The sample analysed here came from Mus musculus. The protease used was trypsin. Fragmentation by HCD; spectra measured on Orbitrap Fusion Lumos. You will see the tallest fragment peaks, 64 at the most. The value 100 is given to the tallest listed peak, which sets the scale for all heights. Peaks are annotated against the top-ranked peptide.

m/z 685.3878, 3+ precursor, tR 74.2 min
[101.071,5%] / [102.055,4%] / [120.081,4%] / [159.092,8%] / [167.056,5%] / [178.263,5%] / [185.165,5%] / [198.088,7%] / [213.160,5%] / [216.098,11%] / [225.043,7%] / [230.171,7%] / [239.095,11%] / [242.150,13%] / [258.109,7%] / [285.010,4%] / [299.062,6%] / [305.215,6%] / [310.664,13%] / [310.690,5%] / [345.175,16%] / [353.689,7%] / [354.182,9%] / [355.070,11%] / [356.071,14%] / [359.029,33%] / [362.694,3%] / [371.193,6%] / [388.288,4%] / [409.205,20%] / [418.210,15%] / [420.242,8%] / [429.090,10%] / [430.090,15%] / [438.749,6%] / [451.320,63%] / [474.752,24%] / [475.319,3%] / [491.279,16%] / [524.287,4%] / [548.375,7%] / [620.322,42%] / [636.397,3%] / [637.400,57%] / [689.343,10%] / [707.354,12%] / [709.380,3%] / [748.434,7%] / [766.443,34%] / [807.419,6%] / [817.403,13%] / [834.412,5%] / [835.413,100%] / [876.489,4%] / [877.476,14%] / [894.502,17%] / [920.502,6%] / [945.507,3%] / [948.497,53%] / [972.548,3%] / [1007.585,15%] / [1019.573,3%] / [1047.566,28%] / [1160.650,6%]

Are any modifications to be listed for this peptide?
Yes, specifically a TMTpro tag on the N-terminus and a TMTpro tag on K12.

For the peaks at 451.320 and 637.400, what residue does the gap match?
The distance between the peaks is 186.080, which fits the residue mass of tryptophan (W), 186.079.

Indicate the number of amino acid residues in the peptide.
12 residues in total.

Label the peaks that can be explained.
101.071 is imm(Q) | 102.055 is imm(E) | 159.092 is imm(W) | 185.165 is internal LV-28 | 198.088 is internal SQ-18 | 213.160 is internal LV | 216.098 is internal SQ | 242.150 is internal QL | 258.109 is internal QE | 305.215 is cleaved tag | 310.690 is y2-17(2+) | 371.193 is internal LQE | 420.242 is b1 | 438.749 is y4-18(2+) | 451.320 is y1 | 491.279 is b2 | 620.322 is b3 | 637.400 is y2 | 689.343 is b4-18 | 707.354 is b4 | 748.434 is y3-18 | 766.443 is y3 | 807.419 is a5 | 817.403 is b5-18 | 835.413 is b5 | 876.489 is y4-18 | 877.476 is y4-17 | 894.502 is y4 | 920.502 is a6 | 948.497 is b6 | 1007.585 is y5 | 1019.573 is a7 | 1047.566 is b7 | 1160.650 is b8

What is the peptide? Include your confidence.
[+304.2071]-DAESQLVLQEWK[+304.2071] - firm

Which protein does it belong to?
5'-nucleotidase domain-containing protein 3 (Nt5dc3, Q3UHB1), residues 445 to 456; number of other genes with the same peptide: 1.

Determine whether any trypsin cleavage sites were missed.
Count: 0.